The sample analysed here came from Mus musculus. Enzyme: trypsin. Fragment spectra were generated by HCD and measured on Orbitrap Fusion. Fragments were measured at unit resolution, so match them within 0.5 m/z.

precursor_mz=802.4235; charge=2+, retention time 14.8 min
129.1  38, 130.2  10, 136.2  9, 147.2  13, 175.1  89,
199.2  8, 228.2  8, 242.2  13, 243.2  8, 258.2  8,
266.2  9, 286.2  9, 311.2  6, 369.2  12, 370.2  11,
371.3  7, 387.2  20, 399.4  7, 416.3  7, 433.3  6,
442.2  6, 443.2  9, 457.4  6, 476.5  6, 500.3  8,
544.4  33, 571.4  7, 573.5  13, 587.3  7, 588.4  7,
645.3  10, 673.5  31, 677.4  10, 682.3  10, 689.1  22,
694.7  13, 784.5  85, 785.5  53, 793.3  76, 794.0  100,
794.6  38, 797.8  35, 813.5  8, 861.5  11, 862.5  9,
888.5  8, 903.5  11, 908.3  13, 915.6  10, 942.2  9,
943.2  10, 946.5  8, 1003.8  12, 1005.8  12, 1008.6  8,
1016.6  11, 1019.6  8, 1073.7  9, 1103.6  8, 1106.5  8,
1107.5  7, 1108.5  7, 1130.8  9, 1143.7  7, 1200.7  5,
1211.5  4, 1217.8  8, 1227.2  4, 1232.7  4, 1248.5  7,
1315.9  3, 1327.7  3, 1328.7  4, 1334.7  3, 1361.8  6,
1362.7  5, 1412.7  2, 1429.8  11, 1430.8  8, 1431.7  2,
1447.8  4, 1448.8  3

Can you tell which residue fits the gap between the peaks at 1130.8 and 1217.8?
The step is 87.0; serine (S) has residue mass 87.0 and matches it.

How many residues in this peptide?
Peptide length = 15 residues.

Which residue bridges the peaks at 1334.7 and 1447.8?
A difference of 113.1 is observed; it matches leucine or isoleucine (L/I), residue mass 113.1.

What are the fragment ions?
175.1 = y1+ +R | 387.2 = y3+ +PD | 588.4 = y5+ +NS | 915.6 = y8+ +TLL | 1073.7 = y10+ +SA | 1334.7 = y13+ +SSS | 1447.8 = y14+ +L | 903.5 = b9+ | 1016.6 = b10+ +L | 1130.8 = b11+ +N | 1217.8 = b12+ +S | 1429.8 = b14+ +PD | 369.2 = y3-H2O+ | 457.4 = y4-NH3+ | 571.4 = y5-NH3+ | 1143.7 = y11-NH3+ | 1200.7 = b12-NH3+ | 1412.7 = b14-NH3+ | 129.1 = a1+ | 242.2 = a2+ | 416.3 = a4+ | 793.3 = prec-H2O++ | 1430.8 = b14+ isotope | 1448.8 = y14+ isotope

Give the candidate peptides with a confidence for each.
RLSSSSATLLNSPDR
Confidence in the match: 0.99

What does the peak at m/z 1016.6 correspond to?
m/z 1016.6: b10+, the first 10 residues (RLSSSSATLL), charge 1+.